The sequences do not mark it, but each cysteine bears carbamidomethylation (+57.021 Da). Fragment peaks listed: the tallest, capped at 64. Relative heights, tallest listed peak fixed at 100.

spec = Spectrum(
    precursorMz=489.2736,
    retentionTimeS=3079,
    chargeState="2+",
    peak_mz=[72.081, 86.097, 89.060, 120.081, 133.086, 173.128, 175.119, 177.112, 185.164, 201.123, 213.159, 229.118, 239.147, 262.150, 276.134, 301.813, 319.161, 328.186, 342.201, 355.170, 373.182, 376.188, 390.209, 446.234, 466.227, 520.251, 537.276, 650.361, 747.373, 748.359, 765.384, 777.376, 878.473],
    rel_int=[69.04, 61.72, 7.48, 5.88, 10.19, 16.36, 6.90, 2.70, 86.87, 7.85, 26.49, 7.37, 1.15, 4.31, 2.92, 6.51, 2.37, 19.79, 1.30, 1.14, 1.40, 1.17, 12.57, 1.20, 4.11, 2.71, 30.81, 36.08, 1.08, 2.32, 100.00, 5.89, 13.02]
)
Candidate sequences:
- VLDLFQSR (99%)
Elemental formula: C44H72N12O13 | Calculated mass: 976.5342 Da | Precursor error: -1.6 ppm | Share of listed intensity explained: 89% | Bond coverage: 7 of 7 | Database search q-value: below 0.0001 | Protein match: NADP-dependent oxidoreductase domain-containing protein (SMACR_09251, A0A8S8ZJJ8) | Measured neutral mass: 976.533 Da | Order not fixed by the main ion series: none
Assigned peaks: 175.119 -> y1+ | 262.150 -> y2+ | 390.209 -> y3+ | 537.276 -> y4+ | 650.361 -> y5+ | 765.384 -> y6+ | 878.473 -> y7+ | 213.159 -> b2+ | 328.186 -> b3+ | 373.182 -> y3-NH3+ | 520.251 -> y4-NH3+ | 747.373 -> y6-H2O+ | 748.359 -> y6-NH3+ | 185.164 -> a2+ | 201.123 -> internal LD-CO | 229.118 -> internal LD | 276.134 -> internal FQ | 342.201 -> internal LDL | 376.188 -> internal DLF | 72.081 -> imm. V | 86.097 -> imm. L/I | 120.081 -> imm. F

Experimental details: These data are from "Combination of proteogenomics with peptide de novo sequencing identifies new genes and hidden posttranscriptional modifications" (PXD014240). The sample was sourced from Sordaria macrospora. Digestion was done with trypsin.